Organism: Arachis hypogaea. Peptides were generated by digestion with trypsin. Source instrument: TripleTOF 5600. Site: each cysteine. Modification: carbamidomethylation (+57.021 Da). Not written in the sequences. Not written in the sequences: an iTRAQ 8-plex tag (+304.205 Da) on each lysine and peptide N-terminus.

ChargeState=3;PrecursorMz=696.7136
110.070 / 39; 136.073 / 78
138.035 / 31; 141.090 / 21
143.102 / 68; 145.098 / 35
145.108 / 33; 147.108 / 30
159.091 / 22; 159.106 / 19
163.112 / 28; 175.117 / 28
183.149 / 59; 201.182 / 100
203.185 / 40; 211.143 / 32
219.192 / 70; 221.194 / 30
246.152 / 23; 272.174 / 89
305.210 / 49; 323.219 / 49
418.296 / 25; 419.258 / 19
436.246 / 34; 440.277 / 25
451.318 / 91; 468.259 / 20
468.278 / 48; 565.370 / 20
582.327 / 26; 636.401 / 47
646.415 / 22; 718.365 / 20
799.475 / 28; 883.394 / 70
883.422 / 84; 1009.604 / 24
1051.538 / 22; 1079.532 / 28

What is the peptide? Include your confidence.
1) YNEGDPVPLYANK | 0.99

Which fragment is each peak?
451.32 (y1 +K) | 565.37 (y2 +N) | 636.40 (y3 +A) | 799.48 (y4 +Y) | 1009.60 (y6 +PL) | 468.28 (b1 +Y) | 582.33 (b2 +N) | 883.42 (b5 +EGD) | 1079.53 (b7 +PV) | 440.28 (a1) | 1051.54 (a7) | 136.07 (Imm-Y)

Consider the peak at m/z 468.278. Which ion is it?
The signal at m/z 468.278 is annotated b1: the first residue (Y), charge 1+.

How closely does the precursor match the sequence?
m/z calculated: 696.7122. Resulting error: +2.0 ppm.